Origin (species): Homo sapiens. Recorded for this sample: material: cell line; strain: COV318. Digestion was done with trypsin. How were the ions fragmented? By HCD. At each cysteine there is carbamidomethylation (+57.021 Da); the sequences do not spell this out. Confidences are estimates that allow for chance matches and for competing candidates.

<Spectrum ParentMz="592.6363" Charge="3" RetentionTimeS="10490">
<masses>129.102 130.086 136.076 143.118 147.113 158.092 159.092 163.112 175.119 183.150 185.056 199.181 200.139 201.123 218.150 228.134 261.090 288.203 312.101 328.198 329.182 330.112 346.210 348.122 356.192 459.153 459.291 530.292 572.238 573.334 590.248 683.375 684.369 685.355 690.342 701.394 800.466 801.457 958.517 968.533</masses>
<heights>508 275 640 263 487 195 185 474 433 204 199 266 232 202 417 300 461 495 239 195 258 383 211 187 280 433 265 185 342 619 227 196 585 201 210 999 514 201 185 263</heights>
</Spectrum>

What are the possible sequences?
1. ESMELLDSAVQNLQAK [very strong, 99%]

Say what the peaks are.
147.113 = y1; 218.150 = y2; 346.210 = y3; 459.291 = y4; 573.334 = y5; 701.394 = y6; 800.466 = y7; 348.122 = b3; 590.248 = b5; 129.102 = y1-H2O; 130.086 = y1-NH3; 200.139 = y2-H2O; 201.123 = y2-NH3; 328.198 = y3-H2O; 329.182 = y3-NH3; 684.369 = y6-NH3; 330.112 = b3-H2O; 459.153 = b4-H2O; 572.238 = b5-H2O; 228.134 = internal VQ; 261.090 = internal ME; 356.192 = internal QNL

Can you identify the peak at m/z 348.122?
m/z 348.122 is assigned as b3, that is, the first 3 residues (ESM), charge 1+.